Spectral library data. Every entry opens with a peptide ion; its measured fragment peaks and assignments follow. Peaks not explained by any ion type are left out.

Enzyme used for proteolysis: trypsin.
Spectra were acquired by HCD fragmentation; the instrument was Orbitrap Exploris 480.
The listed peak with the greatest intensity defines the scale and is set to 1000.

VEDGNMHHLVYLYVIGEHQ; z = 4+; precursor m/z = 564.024
peak 136.076 I=1000 <Y immonium>
peak 147.077 I=52 <y1>
peak 201.123 I=147 <a2>
peak 229.119 I=83 <b2>
peak 235.145 I=57 <int VY-CO>
peak 249.161 I=52 <int YL-CO>
peak 263.140 I=30 <int VY>
peak 266.124 I=25 <y2-H2O>
peak 267.110 I=44 <y2-NH3>
peak 277.155 I=33 <int YL>
peak 284.135 I=244 <y2>
peak 292.146 I=45 <y5^2>
peak 306.121 I=45 <int GEH-H2O>
peak 324.130 I=105 <int GEH>
peak 413.177 I=29 <y3>
peak 437.215 I=69 <int IGEH>
peak 460.687 I=39 <b8^2>
peak 470.198 I=359 <y4>
peak 517.229 I=232 <b9^2>
peak 552.766 I=155 <y9-NH3^2>
peak 566.764 I=350 <b10^2>
peak 583.283 I=312 <y5>
peak 648.294 I=373 <b11^2>
peak 682.350 I=112 <y6>
peak 704.837 I=145 <b12^2>
peak 845.421 I=38 <y7>
peak 920.371 I=53 <b8>
peak 1033.453 I=71 <b9>
peak 1132.518 I=86 <b10>
peak 1295.583 I=56 <b11>
Estimated probability: 0.99

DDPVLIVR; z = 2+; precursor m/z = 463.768
peak 158.093 I=136 <y1-NH3>
peak 175.119 I=979 <y1>
peak 274.188 I=137 <y2>
peak 328.113 I=146 <b3>
peak 348.743 I=281 <y6^2>
peak 387.272 I=444 <y3>
peak 500.356 I=1000 <y4>
peak 599.423 I=616 <y5>
peak 696.477 I=385 <y6>
Estimated probability: 0.99

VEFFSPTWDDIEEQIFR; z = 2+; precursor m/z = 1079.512
peak 120.081 I=952 <F immonium>
peak 159.091 I=393 <W immonium>
peak 175.119 I=695 <y1>
peak 201.123 I=484 <a2>
peak 229.118 I=879 <b2>
peak 376.186 I=337 <b3>
peak 546.302 I=333 <y4-NH3>
peak 692.371 I=247 <y5>
peak 934.497 I=336 <y7>
peak 1049.521 I=297 <y8>
peak 1164.550 I=330 <y9>
peak 1350.623 I=294 <y10>
peak 1451.666 I=202 <y11>
peak 1548.728 I=1000 <y12>
peak 1635.773 I=470 <y13>
Estimated probability: 0.99

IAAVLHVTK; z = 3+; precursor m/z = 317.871
peak 129.102 I=220 <y1-H2O>
peak 130.086 I=183 <y1-NH3>
peak 143.082 I=542 <int AA>
peak 143.118 I=871 <int AV-CO>
peak 147.113 I=299 <y1>
peak 157.134 I=450 <a2>
peak 171.113 I=277 <int AV>
peak 185.129 I=167 <b2>
peak 185.166 I=120 <int VL-CO>
peak 209.140 I=229 <int HV-CO>
peak 213.160 I=85 <int VL>
peak 223.156 I=52 <int LH-CO>
peak 237.135 I=412 <int HV>
peak 242.149 I=238 <int AAV>
peak 242.648 I=147 <y4^2>
peak 248.160 I=280 <y2>
peak 251.150 I=435 <int LH>
peak 299.190 I=292 <y5^2>
peak 338.182 I=77 <int HVT>
peak 347.229 I=389 <y3>
peak 348.725 I=436 <y6^2>
peak 350.219 I=835 <int VLH>
peak 384.241 I=274 <y7^2>
peak 419.761 I=85 <y8^2>
peak 421.256 I=113 <int AVLH>
peak 449.290 I=181 <int VLHV>
peak 451.267 I=108 <int LHVT>
peak 466.279 I=63 <y4-H2O>
peak 484.288 I=673 <y4>
peak 579.361 I=76 <y5-H2O>
peak 597.371 I=1000 <y5>
peak 696.440 I=598 <y6>
peak 767.477 I=143 <y7>
Estimated probability: 0.99